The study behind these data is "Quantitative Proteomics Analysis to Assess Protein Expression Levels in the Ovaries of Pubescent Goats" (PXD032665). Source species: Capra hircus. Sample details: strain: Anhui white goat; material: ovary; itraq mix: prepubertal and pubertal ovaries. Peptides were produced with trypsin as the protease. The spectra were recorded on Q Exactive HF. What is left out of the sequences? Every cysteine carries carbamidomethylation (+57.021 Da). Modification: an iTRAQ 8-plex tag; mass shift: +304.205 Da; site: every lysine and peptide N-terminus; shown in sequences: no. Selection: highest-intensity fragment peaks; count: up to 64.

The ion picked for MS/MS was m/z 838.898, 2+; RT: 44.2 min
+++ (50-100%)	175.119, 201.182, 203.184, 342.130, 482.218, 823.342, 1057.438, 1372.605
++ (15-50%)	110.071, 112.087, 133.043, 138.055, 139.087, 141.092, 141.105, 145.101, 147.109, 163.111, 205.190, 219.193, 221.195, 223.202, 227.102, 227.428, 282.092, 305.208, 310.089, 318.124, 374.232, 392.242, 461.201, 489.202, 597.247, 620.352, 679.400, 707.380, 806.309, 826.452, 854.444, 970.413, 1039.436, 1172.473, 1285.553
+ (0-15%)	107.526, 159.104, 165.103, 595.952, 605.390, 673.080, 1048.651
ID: SLDSFPEDFCR
P(correct): 99%
Alternative assignments: none in contention
PTMs: only the fixed ones
Theoretical neutral mass: 1675.7819 Da
Matched intensity: 50%
Bond coverage: 8 of 10
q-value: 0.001
Protein match: N-terminal kinase-like protein (SCYL1, A0A8C2RXX7)
Position in protein: 300-310
Taxon: Capra hircus
Observed mass: 1675.781 Da
Residues the ladder does not order: P6-E7, F9-C10
Ion assignments: {"112.087": "imm(R-NH3)", "133.043": "imm(C(cam))", "175.119": "y(1)+", "227.102": "internal PE", "318.124": "y(2)-NH3+", "342.130": "internal PED", "392.242": "b(1)+", "461.201": "internal SFPE", "482.218": "y(3)+", "489.202": "internal FPED", "597.247": "y(4)+", "620.352": "b(3)+", "707.380": "b(4)+", "806.309": "y(6)-NH3+", "823.342": "y(6)+", "854.444": "b(5)+", "970.413": "y(7)+", "1039.436": "y(8)-H2O+", "1057.438": "y(8)+", "1172.473": "y(9)+", "1285.553": "y(10)+"}